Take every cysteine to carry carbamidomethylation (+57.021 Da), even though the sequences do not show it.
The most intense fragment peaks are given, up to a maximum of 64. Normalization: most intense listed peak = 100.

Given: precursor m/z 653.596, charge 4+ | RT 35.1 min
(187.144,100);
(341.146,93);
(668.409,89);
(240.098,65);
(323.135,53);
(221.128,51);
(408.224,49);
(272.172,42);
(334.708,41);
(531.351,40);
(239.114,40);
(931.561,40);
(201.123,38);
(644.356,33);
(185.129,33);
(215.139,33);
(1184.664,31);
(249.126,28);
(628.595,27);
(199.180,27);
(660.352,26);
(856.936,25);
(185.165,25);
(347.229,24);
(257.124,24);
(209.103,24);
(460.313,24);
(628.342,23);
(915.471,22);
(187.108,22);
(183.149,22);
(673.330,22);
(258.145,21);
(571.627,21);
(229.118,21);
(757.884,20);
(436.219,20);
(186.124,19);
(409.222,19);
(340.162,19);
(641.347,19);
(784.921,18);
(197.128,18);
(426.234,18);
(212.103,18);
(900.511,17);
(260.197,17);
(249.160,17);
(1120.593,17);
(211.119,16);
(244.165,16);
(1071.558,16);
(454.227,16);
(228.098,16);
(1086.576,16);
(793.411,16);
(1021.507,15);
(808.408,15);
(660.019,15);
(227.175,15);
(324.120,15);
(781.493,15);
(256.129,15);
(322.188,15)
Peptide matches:
- QQTIYGPLM[+15.9949]EHISTNTIHALSIK | 0.99
Share of listed intensity explained: 36%
Measured neutral mass: 2610.355 Da
Fragment matches:
b2-H2O+ 239.114
b2-NH3+ 240.098
b2+ 257.124
y2+ 260.197
internal-IHA 322.188
y6++ 334.708
b3-H2O+ 340.162
b3-NH3+ 341.146
y3+ 347.229
internal-HALS 409.222
b4-NH3+ 454.227
y4+ 460.313
y5+ 531.351
y18+++ 660.019
y18+++ isotope 660.352
y6+ 668.409
b6-H2O+ 673.330
y7+ 781.493
y11+ 1184.664

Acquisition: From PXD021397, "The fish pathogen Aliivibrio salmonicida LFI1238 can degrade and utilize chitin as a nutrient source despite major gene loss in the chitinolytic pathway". The sample was taken from Aliivibrio salmonicida LFI1238. Conditions of this sample: strain: LFI1238; medium: minimal medium with 1% beta-chitin as sole carbon source; time: mid-exponential phase. Cleaved with trypsin. Setup: Q Exactive, HCD.